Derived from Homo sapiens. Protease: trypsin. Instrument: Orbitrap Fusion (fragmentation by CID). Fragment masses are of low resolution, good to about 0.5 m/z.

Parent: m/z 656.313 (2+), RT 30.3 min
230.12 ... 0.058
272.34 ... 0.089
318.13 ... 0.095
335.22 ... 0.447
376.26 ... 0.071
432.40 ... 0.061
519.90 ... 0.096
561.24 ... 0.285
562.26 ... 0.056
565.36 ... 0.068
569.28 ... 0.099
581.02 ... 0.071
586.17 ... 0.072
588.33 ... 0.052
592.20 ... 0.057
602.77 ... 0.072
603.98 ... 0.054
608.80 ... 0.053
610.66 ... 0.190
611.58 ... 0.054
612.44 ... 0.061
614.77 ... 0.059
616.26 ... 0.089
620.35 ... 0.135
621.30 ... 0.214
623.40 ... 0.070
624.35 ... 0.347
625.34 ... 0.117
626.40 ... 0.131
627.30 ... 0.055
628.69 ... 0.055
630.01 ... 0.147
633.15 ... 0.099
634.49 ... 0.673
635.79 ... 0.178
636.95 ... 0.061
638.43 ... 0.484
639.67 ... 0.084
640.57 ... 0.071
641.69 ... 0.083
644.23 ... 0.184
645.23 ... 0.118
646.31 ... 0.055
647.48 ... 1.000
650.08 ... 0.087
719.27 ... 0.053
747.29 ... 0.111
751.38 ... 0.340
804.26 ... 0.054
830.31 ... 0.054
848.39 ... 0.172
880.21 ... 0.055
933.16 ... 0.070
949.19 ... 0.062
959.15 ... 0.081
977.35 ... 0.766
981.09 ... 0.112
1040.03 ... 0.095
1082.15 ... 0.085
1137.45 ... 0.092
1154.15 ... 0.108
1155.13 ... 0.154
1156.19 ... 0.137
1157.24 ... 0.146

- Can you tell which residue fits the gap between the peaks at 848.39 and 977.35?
  Here the gap is 128.96, a match for glutamate (E) with its residue mass of 129.04.

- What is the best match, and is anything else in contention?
  [TMT6plex]-TTEWTEC[Carbamidomethyl]R
How sure: very strong, 99%

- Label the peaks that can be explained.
  335.22 [y2 +C[Carbamidomethyl]R] | 565.36 [y4 +TE] | 751.38 [y5 +W] | 376.26 [y5++] | 880.21 [y6 +E] | 432.40 [b2 +[TMT6plex]-TT] | 561.24 [b3 +E] | 747.29 [b4 +W] | 848.39 [b5 +T] | 977.35 [b6 +E] | 1137.45 [b7 +C[Carbamidomethyl]] | 318.13 [y2-NH3] | 830.31 [b5-H2O] | 719.27 [a4] | 647.48 [precursor-H2O++] | 562.26 [b3 M+1]

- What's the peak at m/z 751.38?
  m/z 751.38 is y5: the last 5 residues (WTECR), charge 1+.